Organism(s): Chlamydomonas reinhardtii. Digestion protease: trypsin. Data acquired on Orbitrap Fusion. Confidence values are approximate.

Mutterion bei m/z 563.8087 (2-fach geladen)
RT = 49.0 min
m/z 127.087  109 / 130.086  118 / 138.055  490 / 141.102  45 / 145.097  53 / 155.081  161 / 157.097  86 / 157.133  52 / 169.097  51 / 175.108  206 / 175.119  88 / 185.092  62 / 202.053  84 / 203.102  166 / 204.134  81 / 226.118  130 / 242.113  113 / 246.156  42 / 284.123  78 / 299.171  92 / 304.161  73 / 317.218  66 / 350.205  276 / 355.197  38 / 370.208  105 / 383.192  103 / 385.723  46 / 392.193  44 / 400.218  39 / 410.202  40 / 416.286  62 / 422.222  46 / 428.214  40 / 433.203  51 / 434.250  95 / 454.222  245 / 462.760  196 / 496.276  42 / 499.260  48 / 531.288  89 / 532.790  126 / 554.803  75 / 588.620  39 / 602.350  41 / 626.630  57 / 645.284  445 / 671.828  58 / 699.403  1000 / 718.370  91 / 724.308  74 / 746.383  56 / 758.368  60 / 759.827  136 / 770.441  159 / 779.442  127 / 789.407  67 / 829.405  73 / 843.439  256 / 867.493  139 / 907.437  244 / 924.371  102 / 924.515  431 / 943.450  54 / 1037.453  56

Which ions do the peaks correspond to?
y2 at 204.134, y3 at 317.218, y4 at 416.286, y6 at 602.350, y7 at 699.403, y7^2 at 350.205, y8 at 770.441, y8^2 at 385.723, y9 at 867.493, y9^2 at 434.250, y10 at 924.515, y10^2 at 462.760, b2 at 203.102, b5 at 428.214, y1-17 at 130.086, b2-18 at 185.092, b3-18 at 242.113, b5-18 at 410.202, a2 at 175.108, a5 at 400.218, p-18^2 at 554.803, internal GP-28 at 127.087, internal PA-28 at 141.102, internal GP at 155.081, internal PA at 169.097, internal GPA at 226.118, internal PGE at 284.123, internal PGEV at 383.192, internal PGEVL at 496.276

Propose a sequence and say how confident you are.
1) TTGPAPGEVLGK, probability 99%

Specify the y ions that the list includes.
y2, y3, y4, y6, y7, y8, y9 and y10.

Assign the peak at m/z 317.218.
The peak at m/z 317.218 comes from y3, that is, the last 3 residues (LGK), charge 1+.

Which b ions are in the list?
b2 and b5.